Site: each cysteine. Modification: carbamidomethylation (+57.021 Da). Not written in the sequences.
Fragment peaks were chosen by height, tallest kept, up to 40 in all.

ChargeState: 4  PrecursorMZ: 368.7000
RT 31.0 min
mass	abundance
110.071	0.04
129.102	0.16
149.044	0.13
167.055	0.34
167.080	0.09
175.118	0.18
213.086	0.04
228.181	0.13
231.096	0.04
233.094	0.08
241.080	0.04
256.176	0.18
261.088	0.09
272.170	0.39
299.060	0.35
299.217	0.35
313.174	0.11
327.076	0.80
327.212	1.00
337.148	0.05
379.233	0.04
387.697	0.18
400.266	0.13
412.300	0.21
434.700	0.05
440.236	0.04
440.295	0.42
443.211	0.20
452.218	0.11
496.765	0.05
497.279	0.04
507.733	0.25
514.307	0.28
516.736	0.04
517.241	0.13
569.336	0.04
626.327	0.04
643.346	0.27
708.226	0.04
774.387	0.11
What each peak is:
* 175.118 = y1 +R
* 272.170 = y2 +P
* 400.266 = y3 +K
* 514.307 = y4 +N
* 643.346 = y5 +E
* 774.387 = y6 +M
* 387.697 = y6²⁺
* 452.218 = y7²⁺ +E
* 516.736 = y8²⁺ +E
* 256.176 = b2 +RV
* 327.212 = b3 +A
* 440.295 = b4 +L
* 569.336 = b5 +E
* 497.279 = y4-NH3
* 626.327 = y5-NH3
* 313.174 = y5-H2O²⁺
* 443.211 = y7-H2O²⁺
* 507.733 = y8-H2O²⁺
* 228.181 = a2
* 299.217 = a3
* 412.300 = a4
* 233.094 = int EM-CO
* 261.088 = int EM
Call: RVALEEMENKPR
Match probability: 0.90
Modifications: none; Chemical formula: C61H106N20O20S; Theoretical neutral mass: 1470.7613 Da; Precursor mass error: +6.5 ppm; Bond coverage: 10 of 11; From protein: E3 ubiquitin-protein ligase UBR4 (UBR4, Q5T4S7); Stretches of unproven order: R1-V2

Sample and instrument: Sampled organism(s): Homo sapiens. Peptides were produced with trypsin as the protease. Fragmented by HCD.